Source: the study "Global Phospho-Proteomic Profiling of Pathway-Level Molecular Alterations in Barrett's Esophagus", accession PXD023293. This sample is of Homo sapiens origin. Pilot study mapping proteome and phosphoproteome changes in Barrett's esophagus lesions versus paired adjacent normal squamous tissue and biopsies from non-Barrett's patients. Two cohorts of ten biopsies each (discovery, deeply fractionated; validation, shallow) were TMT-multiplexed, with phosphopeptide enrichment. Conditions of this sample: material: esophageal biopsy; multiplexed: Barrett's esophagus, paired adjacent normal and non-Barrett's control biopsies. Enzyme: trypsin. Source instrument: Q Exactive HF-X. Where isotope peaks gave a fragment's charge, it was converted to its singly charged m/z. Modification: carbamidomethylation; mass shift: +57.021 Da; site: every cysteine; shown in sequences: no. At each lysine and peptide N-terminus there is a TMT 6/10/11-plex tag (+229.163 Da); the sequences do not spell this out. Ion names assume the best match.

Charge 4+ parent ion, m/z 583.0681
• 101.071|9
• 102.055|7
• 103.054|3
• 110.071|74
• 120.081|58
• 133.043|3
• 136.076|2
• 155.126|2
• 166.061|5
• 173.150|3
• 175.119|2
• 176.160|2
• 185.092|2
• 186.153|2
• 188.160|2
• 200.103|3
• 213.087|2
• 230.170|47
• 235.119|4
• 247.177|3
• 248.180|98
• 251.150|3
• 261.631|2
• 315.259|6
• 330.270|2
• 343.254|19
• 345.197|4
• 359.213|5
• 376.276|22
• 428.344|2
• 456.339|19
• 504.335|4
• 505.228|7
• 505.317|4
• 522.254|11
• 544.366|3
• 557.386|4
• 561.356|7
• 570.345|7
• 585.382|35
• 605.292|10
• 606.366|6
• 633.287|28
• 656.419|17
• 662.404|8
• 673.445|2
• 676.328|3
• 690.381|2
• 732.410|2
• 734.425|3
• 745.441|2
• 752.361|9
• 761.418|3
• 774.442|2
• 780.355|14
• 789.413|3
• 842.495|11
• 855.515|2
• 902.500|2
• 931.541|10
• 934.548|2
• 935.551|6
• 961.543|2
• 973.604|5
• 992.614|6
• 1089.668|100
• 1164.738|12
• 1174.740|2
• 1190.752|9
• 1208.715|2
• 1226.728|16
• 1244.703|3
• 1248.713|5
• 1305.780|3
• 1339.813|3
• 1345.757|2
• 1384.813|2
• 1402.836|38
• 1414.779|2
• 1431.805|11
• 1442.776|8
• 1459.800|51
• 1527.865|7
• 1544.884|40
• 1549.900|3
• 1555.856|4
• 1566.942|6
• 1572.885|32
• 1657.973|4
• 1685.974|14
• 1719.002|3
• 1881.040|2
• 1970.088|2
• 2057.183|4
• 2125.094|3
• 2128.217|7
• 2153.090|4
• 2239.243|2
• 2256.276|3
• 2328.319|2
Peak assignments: 376.28 = y_1; 505.32 = y_2; 606.37 = y_3; 734.43 = y_4; 1190.75 = y_6; 1305.78 = y_7; 1402.84 = y_8; 1549.90 = y_9; 345.20 = b_1; 505.23 = b_2; 633.29 = b_3; 780.36 = b_4; 1384.81 = y_8-H2O; 789.41 = b_9-H2O²⁺; 605.29 = a_3; 752.36 = a_4; 101.07 = Q immonium; 102.06 = E immonium; 120.08 = F immonium; 133.04 = C(cam) immonium; 230.17 = tag ion
Putative IDs:
- DCQFFPDKVQTEK (99%)
Modifications: only the fixed ones; Molecular formula: C96[13C]12H168N21[15N]3O30S; Calculated monoisotopic mass: 2328.2393 Da; Error: +1.7 ppm; Intensity explained: 27%; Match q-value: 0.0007; Protein's organism: Homo sapiens